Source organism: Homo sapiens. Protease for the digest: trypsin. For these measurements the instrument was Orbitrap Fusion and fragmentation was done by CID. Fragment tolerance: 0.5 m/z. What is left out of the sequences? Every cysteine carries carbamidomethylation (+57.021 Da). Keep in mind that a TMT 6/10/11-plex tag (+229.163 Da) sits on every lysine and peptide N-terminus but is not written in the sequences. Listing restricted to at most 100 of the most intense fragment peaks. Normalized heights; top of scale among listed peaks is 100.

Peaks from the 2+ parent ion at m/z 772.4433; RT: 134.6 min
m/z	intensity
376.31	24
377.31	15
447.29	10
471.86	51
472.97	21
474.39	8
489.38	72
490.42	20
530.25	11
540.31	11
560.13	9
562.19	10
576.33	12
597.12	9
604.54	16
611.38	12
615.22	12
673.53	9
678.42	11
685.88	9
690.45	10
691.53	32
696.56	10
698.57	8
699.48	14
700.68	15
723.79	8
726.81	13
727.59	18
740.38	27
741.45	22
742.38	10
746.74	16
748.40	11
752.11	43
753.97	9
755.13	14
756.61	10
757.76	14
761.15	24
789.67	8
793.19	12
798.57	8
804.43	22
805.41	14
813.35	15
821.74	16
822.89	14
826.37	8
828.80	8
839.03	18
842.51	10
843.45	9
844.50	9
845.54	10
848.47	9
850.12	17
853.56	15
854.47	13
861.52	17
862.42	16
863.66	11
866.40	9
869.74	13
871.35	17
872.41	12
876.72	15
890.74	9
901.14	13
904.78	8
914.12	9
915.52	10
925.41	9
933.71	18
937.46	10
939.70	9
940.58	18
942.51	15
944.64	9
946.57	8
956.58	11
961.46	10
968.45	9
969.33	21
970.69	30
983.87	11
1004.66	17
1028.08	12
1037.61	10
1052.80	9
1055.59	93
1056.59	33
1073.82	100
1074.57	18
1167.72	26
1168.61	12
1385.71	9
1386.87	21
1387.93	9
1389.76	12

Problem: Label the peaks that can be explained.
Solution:
1055.59 → b7
489.38 → y2
1056.59 → b7 isotope
691.53 → y4
740.38 → b4
1167.72 → y8
376.31 → y1
490.42 → y2 isotope
940.58 → b6
933.71 → y6
1004.66 → y7
604.54 → y3
377.31 → b1
853.56 → b5
611.38 → b3
540.31 → b2
1037.61 → b7-H2O

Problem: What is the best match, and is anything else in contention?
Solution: FYAELSDLK
Confidence: 99%

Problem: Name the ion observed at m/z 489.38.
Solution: m/z 489.38 is due to y2, that is, the last 2 residues (LK), charge 1+.

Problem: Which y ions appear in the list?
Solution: y1, y2, y3, y4, y6, y7 and y8.

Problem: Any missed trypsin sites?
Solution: Missed cleavages: none.

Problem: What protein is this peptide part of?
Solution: EH domain-binding protein 1 (EHBP1, Q8NDI1), residues 584 to 592.